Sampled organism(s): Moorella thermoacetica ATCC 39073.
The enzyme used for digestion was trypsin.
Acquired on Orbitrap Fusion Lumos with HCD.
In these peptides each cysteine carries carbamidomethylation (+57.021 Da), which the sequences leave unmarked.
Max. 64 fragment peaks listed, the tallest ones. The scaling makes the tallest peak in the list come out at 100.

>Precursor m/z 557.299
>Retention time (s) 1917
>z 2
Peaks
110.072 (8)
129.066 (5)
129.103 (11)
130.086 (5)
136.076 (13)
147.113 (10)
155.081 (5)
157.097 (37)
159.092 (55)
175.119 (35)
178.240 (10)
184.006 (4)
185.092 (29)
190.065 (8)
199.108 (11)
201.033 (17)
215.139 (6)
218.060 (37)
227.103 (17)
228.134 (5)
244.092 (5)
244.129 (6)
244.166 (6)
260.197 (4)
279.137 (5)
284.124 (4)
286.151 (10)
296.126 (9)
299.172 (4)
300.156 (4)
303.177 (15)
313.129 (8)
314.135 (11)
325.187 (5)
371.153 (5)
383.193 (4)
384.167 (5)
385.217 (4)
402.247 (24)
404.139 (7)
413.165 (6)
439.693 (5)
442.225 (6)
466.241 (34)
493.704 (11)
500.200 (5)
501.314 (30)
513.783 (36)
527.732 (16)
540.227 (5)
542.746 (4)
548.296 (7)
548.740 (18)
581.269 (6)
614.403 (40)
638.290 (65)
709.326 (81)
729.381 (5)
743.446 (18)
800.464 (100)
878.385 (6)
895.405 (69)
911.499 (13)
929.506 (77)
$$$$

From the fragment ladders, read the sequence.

In neutral form, the 2+ precursor at m/z 557.299 has a mass of 1112.583 Da.

With water plus a proton (19.018) as the starting point, the y ladder from the C-terminus reads:
y1 175.119: +156.101 = R
y2 303.177: +128.058 = Q
y3 402.247: +99.070 = V
y4 501.314: +99.067 = V
y5 614.403: +113.089 = L/I
y6 743.446: +129.043 = E
y7 800.464: +57.018 = G
y8 929.506: +129.042 = E
Between the last y ion and the whole peptide (MH+): 184.08 = possibly P + S (order not shown)

The b ions, taken from the N-terminus, build up from a proton (1.007):
b2 185.092: +184.085 = possibly P + S (order not shown)
b3 314.135: +129.043 = E
b4 371.153: +57.018 = G
b5 500.200: +129.047 = E

The steps fix <184.085>EGELVVQR, where a mass stands for residues that they leave open. Leu and Ile weigh the same, so both are written L.

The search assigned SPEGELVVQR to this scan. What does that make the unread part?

184.085 Da is SP, whose residues add up to 184.085.
Whole peptide: calculated 1112.583 Da, measured 1112.583.

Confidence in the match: secure, 99%
Peak identities: 175.119: y1, 303.177: y2, 402.247: y3, 501.314: y4, 614.403: y5, 743.446: y6, 800.464: y7, 929.506: y8, 513.783: y9++, 185.092: b2, 314.135: b3, 371.153: b4, 500.200: b5, 286.151: y2-NH3, 385.217: y3-NH3, 911.499: y8-H2O, 296.126: b3-H2O, 157.097: a2, 548.296: p-H2O++, 199.108: int(PE-CO), 227.103: int(PE), 228.134: int(VQ), 284.124: int(PEG), 300.156: int(GEL), 413.165: int(PEGE)
Apparently also in the isolation window: GCWAGDYQR [z=2] - 218.060: b2, 404.139: b3, 466.241: y3, 581.269: y4, 638.290: y5, 709.326: y6, 895.405: y7